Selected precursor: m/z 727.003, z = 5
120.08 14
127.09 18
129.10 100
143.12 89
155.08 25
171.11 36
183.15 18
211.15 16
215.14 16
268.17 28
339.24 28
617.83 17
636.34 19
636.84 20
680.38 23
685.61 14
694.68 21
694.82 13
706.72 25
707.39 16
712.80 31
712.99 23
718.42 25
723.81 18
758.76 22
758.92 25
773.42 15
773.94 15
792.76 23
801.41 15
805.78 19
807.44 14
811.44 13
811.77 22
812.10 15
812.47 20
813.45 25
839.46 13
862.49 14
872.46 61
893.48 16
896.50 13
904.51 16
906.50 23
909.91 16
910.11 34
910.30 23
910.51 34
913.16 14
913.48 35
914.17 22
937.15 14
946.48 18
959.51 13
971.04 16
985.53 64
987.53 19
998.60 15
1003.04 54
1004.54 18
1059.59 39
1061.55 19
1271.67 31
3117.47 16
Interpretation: KAMLEDIAILTGGTVISEELGLKLDKATIDM[Oxidation]LGR
Est. probability: 90%
Other possibilities: none close
Modifications: oxidation on M31
Chemical formula: C158H276N40O52S2
Calculated mass: 3629.9624 Da
Explained intensity: 26%
Fragment annotation:
120.08 14 (?)
127.09 18 (?)
129.10 100 (?)
143.12 89 (?)
155.08 25 (?)
171.11 36 (?)
183.15 18 (?)
211.15 16 (?)
215.14 16 (?)
268.17 28 (?)
339.24 28 (?)
617.83 17 (?)
636.34 19 (?)
636.84 20 (?)
680.38 23 (y12-NH3++)
685.61 14 (?)
694.68 21 (?)
694.82 13 (?)
706.72 25 (y19+++)
707.39 16 (?)
712.80 31 (?)
712.99 23 (?)
718.42 25 (?)
723.81 18 (?)
758.76 22 (?)
758.92 25 (?)
773.42 15 (y21+++)
773.94 15 (y14++)
792.76 23 (?)
801.41 15 (b7)
805.78 19 (?)
807.44 14 (?)
811.44 13 (y23+++)
811.77 22 (y23+++ isotope)
812.10 15 (?)
812.47 20 (?)
813.45 25 (?)
839.46 13 (?)
862.49 14 (?)
872.46 61 (b8)
893.48 16 (?)
896.50 13 (?)
904.51 16 (?)
906.50 23 (?)
909.91 16 (?)
910.11 34 (?)
910.30 23 (?)
910.51 34 (?)
913.16 14 (?)
913.48 35 (b18-NH3++)
914.17 22 (?)
937.15 14 (?)
946.48 18 (?)
959.51 13 (y17++)
971.04 16 (y18-CH4SO++)
985.53 64 (b9)
987.53 19 (?)
998.60 15 (?)
1003.04 54 (y18++)
1004.54 18 (?)
1059.59 39 (y19++)
1061.55 19 (?)
1271.67 31 (?)
3117.47 16 (?)

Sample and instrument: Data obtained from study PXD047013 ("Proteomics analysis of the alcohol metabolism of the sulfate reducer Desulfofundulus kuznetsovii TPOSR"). The sample originates from Desulfofundulus sp. TPOSR. Conditions of this sample: strain: TPOSR (DSM 110707); genome: GCF_011393055.1; material: cells; treatment: lactate (20 mM) as electron donor; time: mid-exponential phase. Cleaved with trypsin. Recorded with HCD fragmentation (instrument: Orbitrap Exploris 480).